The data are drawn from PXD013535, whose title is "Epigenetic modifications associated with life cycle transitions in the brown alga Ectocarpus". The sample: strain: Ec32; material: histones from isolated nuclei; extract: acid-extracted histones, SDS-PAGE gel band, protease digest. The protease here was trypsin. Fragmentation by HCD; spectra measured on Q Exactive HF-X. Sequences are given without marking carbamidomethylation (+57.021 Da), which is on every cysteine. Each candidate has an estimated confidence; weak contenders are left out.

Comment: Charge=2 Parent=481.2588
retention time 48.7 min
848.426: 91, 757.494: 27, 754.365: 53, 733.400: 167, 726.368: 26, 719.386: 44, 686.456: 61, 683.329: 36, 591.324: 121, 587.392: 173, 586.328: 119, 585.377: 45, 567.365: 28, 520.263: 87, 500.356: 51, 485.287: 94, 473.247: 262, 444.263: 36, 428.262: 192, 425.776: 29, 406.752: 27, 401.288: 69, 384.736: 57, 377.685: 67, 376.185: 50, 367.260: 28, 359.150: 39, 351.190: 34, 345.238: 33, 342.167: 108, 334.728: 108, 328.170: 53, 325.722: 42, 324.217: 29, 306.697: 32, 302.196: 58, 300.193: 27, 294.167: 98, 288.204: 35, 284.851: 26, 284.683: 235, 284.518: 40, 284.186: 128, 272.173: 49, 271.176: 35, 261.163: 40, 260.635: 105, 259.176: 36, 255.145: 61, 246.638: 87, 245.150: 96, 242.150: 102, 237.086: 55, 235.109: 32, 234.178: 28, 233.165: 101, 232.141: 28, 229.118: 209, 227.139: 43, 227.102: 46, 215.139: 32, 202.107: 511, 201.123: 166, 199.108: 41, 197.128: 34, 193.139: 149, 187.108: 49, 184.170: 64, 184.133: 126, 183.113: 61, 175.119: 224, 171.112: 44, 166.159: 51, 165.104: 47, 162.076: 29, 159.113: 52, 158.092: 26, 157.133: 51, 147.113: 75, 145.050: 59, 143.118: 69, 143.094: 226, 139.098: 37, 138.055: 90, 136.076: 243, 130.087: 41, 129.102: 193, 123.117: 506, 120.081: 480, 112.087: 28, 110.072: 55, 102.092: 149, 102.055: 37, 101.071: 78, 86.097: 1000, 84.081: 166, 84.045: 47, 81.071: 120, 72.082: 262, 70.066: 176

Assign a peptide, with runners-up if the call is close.
  IDFISNPR (0.99)

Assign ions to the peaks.
70.07: imm P
86.10: imm L/I
112.09: imm R-17
120.08: imm F
158.09: y1-17
175.12: y1
201.12: a2
229.12: b2
255.15: y2-17
272.17: y2
376.19: b3
473.25: y4
586.33: y5
733.40: y6
848.43: y7
Further peaks fit a co-eluting peptide: RHPEYAVSVLLR [z=3] - y2 288.20, b2 294.17, y3 401.29, y4 500.36, b4 520.26, b5 683.33, y6 686.46, b6 754.37, y7 757.49